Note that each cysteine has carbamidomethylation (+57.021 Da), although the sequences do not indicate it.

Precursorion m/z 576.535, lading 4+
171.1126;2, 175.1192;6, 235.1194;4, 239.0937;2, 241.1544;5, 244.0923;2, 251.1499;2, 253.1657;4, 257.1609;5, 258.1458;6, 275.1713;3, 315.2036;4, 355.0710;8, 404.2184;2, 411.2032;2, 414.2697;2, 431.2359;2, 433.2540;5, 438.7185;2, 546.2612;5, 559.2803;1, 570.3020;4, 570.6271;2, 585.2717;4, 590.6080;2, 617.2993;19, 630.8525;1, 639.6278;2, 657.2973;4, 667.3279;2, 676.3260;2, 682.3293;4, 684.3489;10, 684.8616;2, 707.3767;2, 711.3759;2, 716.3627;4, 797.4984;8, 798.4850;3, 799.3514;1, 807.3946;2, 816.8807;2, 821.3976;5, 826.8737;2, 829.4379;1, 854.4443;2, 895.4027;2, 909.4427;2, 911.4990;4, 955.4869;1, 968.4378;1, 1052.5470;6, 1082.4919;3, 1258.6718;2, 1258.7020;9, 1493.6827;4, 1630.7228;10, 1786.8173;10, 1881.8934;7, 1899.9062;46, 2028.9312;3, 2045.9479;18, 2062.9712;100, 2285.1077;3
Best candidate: [Formyl]-IVYLRPGYGSSSSSHNASHQK (prob. 0.85)
Modified residues: formylation on the N-terminus | Theoretical neutral mass: 2302.1091 Da | Matched intensity: 64% | Bonds covered: 11 of 20 | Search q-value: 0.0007 | Protein: Dihydroxyacetone kinase (SMACR_02626, A0A8S9A4M4) | Position in protein: 36-56 | Organism: Sordaria macrospora | Precursor neutral mass: 2302.111 Da | Stretches of unproven order: I1-V2, P6-Y8, G9-S10, A17-H19, Q20-K21
Peak assignments: 241.1544 [b_2]; 257.1609 [y_2-H2O]; 258.1458 [y_2-NH3]; 275.1713 [y_2]; 404.2184 [b_3]; 411.2032 [y_7 2+]; 433.2540 [int. YLR]; 559.2803 [b_10-NH3 2+]; 570.3020 [y_5]; 585.2717 [y_11 2+]; 657.2973 [y_13 2+]; 667.3279 [y_6-NH3]; 684.3489 [y_6]; 821.3976 [y_7]; 1082.4919 [y_10]; 1630.7228 [y_16]; 1786.8173 [y_17]; 1881.8934 [y_18-H2O]; 1899.9062 [y_18]; 2028.9312 [b_19]; 2045.9479 [y_19-NH3]; 2062.9712 [y_19]

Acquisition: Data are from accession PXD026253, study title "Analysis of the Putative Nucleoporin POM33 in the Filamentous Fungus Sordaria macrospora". The origin of the sample is Sordaria macrospora. The sample: material: mycelium; medium: biomalt maize medium (BMM), liquid; time: 3 days growth; extract: anti-TagRFP-T pulldown, in-gel tryptic digest. Protein digestion was performed with trypsin. Instrument | Q Exactive HF. Fragment m/z values are singly charged equivalents where a charge could be assigned, and as recorded otherwise.